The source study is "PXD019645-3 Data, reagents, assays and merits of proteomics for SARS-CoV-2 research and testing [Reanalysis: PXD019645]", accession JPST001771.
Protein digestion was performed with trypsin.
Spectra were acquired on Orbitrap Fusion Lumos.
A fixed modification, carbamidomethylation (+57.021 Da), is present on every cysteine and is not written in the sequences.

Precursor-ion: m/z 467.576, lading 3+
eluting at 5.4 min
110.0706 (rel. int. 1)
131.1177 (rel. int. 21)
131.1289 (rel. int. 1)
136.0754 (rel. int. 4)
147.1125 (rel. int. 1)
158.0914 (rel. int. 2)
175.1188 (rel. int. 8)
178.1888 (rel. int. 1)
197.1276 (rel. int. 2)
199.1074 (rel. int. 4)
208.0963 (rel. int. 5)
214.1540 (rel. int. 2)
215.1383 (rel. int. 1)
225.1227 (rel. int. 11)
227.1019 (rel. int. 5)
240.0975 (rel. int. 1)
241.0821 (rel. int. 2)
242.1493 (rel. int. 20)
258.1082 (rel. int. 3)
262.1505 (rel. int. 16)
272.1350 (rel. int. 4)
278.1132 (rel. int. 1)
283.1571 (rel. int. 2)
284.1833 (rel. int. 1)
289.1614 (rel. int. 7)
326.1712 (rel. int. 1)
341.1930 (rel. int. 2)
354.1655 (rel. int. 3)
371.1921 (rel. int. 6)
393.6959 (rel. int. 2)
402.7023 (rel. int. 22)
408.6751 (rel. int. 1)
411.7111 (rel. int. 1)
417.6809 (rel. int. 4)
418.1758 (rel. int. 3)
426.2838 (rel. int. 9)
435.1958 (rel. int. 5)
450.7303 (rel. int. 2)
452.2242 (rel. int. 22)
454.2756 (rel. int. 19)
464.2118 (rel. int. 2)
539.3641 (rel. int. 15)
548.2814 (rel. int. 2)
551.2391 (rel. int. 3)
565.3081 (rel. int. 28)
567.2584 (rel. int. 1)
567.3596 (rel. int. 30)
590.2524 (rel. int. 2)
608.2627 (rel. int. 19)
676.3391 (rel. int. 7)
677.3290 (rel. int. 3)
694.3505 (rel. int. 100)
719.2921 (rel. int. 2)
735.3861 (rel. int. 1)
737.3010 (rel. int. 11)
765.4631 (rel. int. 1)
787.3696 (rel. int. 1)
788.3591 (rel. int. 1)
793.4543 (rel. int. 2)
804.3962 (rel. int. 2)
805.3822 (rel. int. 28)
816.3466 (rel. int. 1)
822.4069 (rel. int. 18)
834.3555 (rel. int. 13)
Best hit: RPSILPEGSSDSR (99%)
Chemical formula: C57H97N19O22
Calculated mass: 1399.7056 Da
Intensity explained: 31%
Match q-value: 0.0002
Precursor neutral mass: 1399.706 Da
Marked peaks:
110.0706 (rel. int. 1) = unknown
131.1177 (rel. int. 21) = unknown
131.1289 (rel. int. 1) = unknown
136.0754 (rel. int. 4) = unknown
147.1125 (rel. int. 1) = unknown
158.0914 (rel. int. 2) = y1-NH3
175.1188 (rel. int. 8) = y1
178.1888 (rel. int. 1) = unknown
197.1276 (rel. int. 2) = unknown
199.1074 (rel. int. 4) = unknown
208.0963 (rel. int. 5) = unknown
214.1540 (rel. int. 2) = unknown
215.1383 (rel. int. 1) = unknown
225.1227 (rel. int. 11) = unknown
227.1019 (rel. int. 5) = unknown
240.0975 (rel. int. 1) = unknown
241.0821 (rel. int. 2) = unknown
242.1493 (rel. int. 20) = unknown
258.1082 (rel. int. 3) = unknown
262.1505 (rel. int. 16) = y2
272.1350 (rel. int. 4) = unknown
278.1132 (rel. int. 1) = unknown
283.1571 (rel. int. 2) = unknown
284.1833 (rel. int. 1) = b5^2
289.1614 (rel. int. 7) = unknown
326.1712 (rel. int. 1) = unknown
341.1930 (rel. int. 2) = b3
354.1655 (rel. int. 3) = unknown
371.1921 (rel. int. 6) = unknown
393.6959 (rel. int. 2) = unknown
402.7023 (rel. int. 22) = unknown
408.6751 (rel. int. 1) = y8-H2O^2
411.7111 (rel. int. 1) = unknown
417.6809 (rel. int. 4) = y8^2
418.1758 (rel. int. 3) = unknown
426.2838 (rel. int. 9) = a4
435.1958 (rel. int. 5) = unknown
450.7303 (rel. int. 2) = unknown
452.2242 (rel. int. 22) = unknown
454.2756 (rel. int. 19) = b4
464.2118 (rel. int. 2) = y4
539.3641 (rel. int. 15) = a5
548.2814 (rel. int. 2) = unknown
551.2391 (rel. int. 3) = y5
565.3081 (rel. int. 28) = unknown
567.2584 (rel. int. 1) = unknown
567.3596 (rel. int. 30) = b5
590.2524 (rel. int. 2) = y6-H2O
608.2627 (rel. int. 19) = y6
676.3391 (rel. int. 7) = unknown
677.3290 (rel. int. 3) = unknown
694.3505 (rel. int. 100) = unknown
719.2921 (rel. int. 2) = y7-H2O
735.3861 (rel. int. 1) = unknown
737.3010 (rel. int. 11) = y7
765.4631 (rel. int. 1) = a7
787.3696 (rel. int. 1) = unknown
788.3591 (rel. int. 1) = unknown
793.4543 (rel. int. 2) = b7
804.3962 (rel. int. 2) = unknown
805.3822 (rel. int. 28) = unknown
816.3466 (rel. int. 1) = y8-H2O
822.4069 (rel. int. 18) = unknown
834.3555 (rel. int. 13) = y8